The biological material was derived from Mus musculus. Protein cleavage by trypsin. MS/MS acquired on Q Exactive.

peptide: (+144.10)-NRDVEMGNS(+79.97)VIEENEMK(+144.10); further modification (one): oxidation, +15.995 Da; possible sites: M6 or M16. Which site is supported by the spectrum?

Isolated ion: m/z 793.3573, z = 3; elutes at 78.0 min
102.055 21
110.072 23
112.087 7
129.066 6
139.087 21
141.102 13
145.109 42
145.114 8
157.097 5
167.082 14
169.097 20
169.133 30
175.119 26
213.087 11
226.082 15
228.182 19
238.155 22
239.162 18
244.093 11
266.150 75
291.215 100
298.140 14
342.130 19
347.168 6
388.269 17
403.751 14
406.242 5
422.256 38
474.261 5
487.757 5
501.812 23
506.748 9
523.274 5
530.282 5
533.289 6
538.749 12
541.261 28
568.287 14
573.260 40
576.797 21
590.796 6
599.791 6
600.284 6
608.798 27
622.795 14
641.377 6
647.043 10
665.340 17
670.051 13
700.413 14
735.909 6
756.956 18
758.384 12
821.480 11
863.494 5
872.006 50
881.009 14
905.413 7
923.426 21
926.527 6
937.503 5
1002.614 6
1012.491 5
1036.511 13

y2 at 422.256, y4 at 665.340 and y6 at 923.426: consistent with M6, not with M16. The site of modification is M6; the peptide is (+144.10)-NRDVEM(+15.99)GNS(+79.97)VIEENEMK(+144.10).

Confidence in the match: very high, 99%
Assigned peaks: E immonium (102.06), R-NH3 immonium (112.09), intact tag (145.11), y1 (291.22), y2 (422.26), b3 (530.28), y3-H2O (533.29), b8 2+ (538.75), y8 2+ (568.29), b9-H3PO4 2+ (573.26), b10-H3PO4 2+ (622.80), y4 (665.34), b5 (758.38), b6 (905.41), y6 (923.43), b8-CH4SO (1012.49), y7 (1036.51)